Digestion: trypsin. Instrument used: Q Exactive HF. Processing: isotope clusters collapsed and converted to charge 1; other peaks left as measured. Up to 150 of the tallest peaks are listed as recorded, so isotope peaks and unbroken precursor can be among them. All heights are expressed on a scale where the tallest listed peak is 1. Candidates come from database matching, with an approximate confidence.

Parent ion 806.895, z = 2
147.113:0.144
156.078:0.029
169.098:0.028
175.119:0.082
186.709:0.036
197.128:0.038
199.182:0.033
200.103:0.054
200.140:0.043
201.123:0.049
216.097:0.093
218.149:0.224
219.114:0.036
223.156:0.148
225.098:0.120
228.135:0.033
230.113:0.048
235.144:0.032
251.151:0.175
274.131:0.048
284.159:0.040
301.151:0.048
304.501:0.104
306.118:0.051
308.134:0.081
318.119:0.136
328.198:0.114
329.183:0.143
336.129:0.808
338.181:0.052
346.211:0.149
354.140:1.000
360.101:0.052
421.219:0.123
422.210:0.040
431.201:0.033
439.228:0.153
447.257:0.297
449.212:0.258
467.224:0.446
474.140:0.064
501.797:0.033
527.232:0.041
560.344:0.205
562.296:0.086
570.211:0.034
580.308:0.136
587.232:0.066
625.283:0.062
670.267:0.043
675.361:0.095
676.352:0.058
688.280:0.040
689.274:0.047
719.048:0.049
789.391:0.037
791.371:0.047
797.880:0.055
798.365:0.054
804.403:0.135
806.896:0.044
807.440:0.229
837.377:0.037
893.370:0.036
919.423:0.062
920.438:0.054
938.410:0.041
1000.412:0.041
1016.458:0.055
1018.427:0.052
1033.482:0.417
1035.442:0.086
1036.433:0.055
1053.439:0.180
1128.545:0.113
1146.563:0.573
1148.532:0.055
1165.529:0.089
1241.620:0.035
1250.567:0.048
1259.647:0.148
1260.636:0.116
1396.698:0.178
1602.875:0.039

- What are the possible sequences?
  ESHLLNDEDLTQAK
Probability: 99%

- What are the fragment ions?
  y1 at 147.113, int QA at 200.103, y2-H2O at 200.140, y2-NH3 at 201.123, y2 at 218.149, int HL-CO at 223.156, int SH at 225.098, int LN at 228.135, int TQ at 230.113, int HL at 251.151, int TQA at 301.151, y3-H2O at 328.198, y3-NH3 at 329.183, b3-H2O at 336.129, int SHL at 338.181, y3 at 346.211, b3 at 354.140, int DED at 360.101, a4 at 439.228, y4 at 447.257, b4-H2O at 449.212, b4 at 467.224, b9++ at 527.232, y5 at 560.344, b5-H2O at 562.296, b5 at 580.308, b11-H2O++ at 625.283, y6 at 675.361, b6-H2O at 676.352, b7-H2O at 791.371, p-H2O++ at 797.880, p-NH3++ at 798.365, y7 at 804.403, p++ at 806.896, y8 at 919.423, b8 at 938.410, y9-NH3 at 1016.458, y9 at 1033.482, b9-H2O at 1035.442, b9 at 1053.439, y10-H2O at 1128.545, y10 at 1146.563, b10-H2O at 1148.532, y11-H2O at 1241.620, b11-NH3 at 1250.567, y11 at 1259.647, y12 at 1396.698

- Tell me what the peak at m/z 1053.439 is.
  It is b9 at m/z 1053.439: the first 9 residues (ESHLLNDED), charge 1+.